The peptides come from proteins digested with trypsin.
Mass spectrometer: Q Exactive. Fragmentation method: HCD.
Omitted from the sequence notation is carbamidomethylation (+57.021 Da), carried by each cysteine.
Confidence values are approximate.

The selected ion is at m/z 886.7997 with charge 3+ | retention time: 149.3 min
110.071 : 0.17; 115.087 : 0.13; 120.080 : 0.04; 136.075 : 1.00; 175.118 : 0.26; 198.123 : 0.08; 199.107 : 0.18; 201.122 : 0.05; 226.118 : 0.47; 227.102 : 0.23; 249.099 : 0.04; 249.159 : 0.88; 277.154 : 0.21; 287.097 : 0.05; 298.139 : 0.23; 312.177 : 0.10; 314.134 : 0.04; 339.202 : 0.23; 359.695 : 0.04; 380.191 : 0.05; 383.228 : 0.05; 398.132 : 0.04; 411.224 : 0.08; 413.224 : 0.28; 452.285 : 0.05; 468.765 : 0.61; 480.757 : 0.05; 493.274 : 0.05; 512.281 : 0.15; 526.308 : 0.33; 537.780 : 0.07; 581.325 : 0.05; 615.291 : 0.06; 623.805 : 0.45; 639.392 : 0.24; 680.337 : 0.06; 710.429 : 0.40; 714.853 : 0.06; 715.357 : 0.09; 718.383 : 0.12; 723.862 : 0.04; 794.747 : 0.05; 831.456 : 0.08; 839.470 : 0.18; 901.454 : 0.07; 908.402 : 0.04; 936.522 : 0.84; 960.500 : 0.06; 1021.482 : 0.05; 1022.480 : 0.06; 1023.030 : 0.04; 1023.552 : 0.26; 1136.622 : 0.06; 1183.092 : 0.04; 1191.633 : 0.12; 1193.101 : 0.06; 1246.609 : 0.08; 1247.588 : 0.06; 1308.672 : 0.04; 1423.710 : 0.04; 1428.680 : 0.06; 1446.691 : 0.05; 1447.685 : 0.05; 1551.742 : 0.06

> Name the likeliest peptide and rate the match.
YLPQLLEHIENGDLSPEAIITHR
Confidence in the match: 99%

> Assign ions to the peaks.
Imm-H at 110.071, Imm-Y at 136.075, y(1)+ at 175.118, int. PQ-CO at 198.123, int. PE-CO at 199.107, int. LS at 201.122, int. PQ at 226.118, int. PE at 227.102, a(2)+ at 249.159, b(2)+ at 277.154, int. NGD at 287.097, int. PEA at 298.139, y(2)+ at 312.177, int. SPE at 314.134, int. LPQ at 339.202, int. LEH at 380.191, int. PEAI at 411.224, y(3)+ at 413.224, int. LPQL at 452.285, y(8)++ at 468.765, int. LLEH at 493.274, y(9)++ at 512.281, y(4)+ at 526.308, int. PQLLE at 581.325, y(5)+ at 639.392, y(6)+ at 710.429, int. PQLLEH at 718.383, y(21)+++ at 794.747, y(7)+ at 839.470, y(16)++ at 901.454, y(8)+ at 936.522, y(9)+ at 1023.552